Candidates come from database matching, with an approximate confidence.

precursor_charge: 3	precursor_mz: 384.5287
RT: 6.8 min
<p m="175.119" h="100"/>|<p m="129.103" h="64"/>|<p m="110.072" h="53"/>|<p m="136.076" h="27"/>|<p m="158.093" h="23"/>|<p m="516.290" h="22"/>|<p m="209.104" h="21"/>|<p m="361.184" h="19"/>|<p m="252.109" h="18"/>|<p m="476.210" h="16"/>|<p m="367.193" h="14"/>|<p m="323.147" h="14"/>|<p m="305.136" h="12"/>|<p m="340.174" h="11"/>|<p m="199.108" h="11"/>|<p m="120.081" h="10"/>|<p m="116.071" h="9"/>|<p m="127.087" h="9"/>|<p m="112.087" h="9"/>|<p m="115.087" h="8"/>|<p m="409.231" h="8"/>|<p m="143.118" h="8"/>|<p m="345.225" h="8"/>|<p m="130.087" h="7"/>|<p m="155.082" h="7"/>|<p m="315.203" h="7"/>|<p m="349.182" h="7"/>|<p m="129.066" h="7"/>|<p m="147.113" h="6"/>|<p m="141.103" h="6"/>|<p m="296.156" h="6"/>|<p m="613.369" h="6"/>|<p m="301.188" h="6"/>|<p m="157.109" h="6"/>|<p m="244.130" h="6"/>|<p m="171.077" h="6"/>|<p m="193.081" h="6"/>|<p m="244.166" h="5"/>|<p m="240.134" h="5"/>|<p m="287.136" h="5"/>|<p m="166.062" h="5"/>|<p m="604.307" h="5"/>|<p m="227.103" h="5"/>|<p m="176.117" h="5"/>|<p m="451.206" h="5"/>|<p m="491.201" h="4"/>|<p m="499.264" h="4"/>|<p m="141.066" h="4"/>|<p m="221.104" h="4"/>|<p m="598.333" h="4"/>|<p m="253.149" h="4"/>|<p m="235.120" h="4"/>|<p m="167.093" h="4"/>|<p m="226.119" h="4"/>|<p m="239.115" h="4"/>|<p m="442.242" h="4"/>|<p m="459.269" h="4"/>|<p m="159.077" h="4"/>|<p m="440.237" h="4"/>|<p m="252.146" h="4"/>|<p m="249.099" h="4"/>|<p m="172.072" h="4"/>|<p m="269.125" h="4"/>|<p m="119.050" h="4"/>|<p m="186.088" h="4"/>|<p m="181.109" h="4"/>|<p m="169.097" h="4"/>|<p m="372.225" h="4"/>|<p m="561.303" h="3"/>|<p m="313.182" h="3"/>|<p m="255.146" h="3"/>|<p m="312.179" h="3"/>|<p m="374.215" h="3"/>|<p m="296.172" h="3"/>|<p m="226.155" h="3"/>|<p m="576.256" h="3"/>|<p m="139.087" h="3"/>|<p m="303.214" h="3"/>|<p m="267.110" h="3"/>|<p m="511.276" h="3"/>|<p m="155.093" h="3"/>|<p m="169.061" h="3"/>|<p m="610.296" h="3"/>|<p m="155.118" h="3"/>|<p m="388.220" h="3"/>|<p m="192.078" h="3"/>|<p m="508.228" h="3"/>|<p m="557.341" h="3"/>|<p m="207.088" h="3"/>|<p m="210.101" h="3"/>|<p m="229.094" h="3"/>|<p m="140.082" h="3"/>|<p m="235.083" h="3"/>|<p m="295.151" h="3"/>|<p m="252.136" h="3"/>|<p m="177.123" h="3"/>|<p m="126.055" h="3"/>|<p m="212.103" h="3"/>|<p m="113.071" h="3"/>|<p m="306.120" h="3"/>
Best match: HNAQGQGNGLR (0.99)
PTMs: none | Molecular formula: C45H74N20O16 | Error: +4.4 ppm | Intensity explained: 37% | Protein: Protein phosphatase 1A (Ppm1a, P49443) | Position in protein: 13-23 | Protein's organism: Mus musculus | Measured neutral mass: 1150.564 Da | Residues the ladder does not order: H1-N2, G9-L10
Ion assignments: 175.119 (y(1)); 345.225 (y(3)); 459.269 (y(4)); 516.290 (y(5)); 252.109 (b(2)); 323.147 (b(3)); 451.206 (b(4)); 508.228 (b(5)); 157.109 (y(1)-18); 158.093 (y(1)-17); 442.242 (y(4)-17); 499.264 (y(5)-17); 235.083 (b(2)-17); 305.136 (b(3)-18); 306.120 (b(3)-17); 491.201 (b(5)-17); 295.151 (a(3)); 229.094 (int(GNG)); 110.072 (immonium H); 112.087 (immonium R-17)

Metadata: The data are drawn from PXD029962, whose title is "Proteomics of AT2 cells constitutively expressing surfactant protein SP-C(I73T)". The specimen is from Mus musculus. AT2 cells isolated, proteins extracted by MPLEx, reduced, alkylated, trypsin digested, C18 desalted; nanoLC (70 cm C18) on Q Exactive HF-X, data-dependent HCD, label-free. Experimental condition: strain: C57BL/6J; material: isolated lung alveolar type 2 cells; genotype: wild type (WT/CreERT). Proteins were cut into peptides with trypsin. The fragments were produced by HCD.